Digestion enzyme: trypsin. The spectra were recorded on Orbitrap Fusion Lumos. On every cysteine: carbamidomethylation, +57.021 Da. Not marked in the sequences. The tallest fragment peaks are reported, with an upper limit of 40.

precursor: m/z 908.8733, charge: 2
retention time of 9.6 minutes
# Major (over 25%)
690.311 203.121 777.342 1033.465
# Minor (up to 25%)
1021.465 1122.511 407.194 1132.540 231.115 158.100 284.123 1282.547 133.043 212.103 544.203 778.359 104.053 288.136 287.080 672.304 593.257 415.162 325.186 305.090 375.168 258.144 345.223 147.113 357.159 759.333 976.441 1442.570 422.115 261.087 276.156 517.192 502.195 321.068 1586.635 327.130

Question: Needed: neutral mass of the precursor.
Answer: That works out to 1815.732 Da: (m/z − 1.00728) × 2.

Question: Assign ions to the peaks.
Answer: y1 = 147.113 | y2 = 276.156 | y3 = 407.194 | y5 = 593.257 | y6 = 690.311 | y7 = 777.342 | y9 = 1021.465 | y10 = 1122.511 | y11 = 1282.547 | y12 = 1442.570 | y14 = 1586.635 | b2 = 231.115 | b3 = 288.136 | b4 = 375.168 | y2-H2O = 258.144 | y6-H2O = 672.304 | y7-H2O = 759.333 | b4-H2O = 357.159 | b5-H2O = 517.192 | a2 = 203.121 | int. EM = 261.087 | int. PGE = 284.123 | int. GSC-H2O = 287.080 | int. GSC = 305.090 | int. CC = 321.068 | int. PGEM = 415.162 | int. CCT = 422.115 | int. PGEME = 544.203 | immonium M = 104.053 | immonium C(cam) = 133.043

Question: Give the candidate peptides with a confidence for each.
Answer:
- MVGSCCTIMSPGEMEK (confidence 0.99)
Probable co-eluting peptide: IMDPNIVGSEHYDVAR/2 at m/z 908.44, with y3 = 345.223 | y8 = 976.441 | y9 = 1033.465 | y10 = 1132.540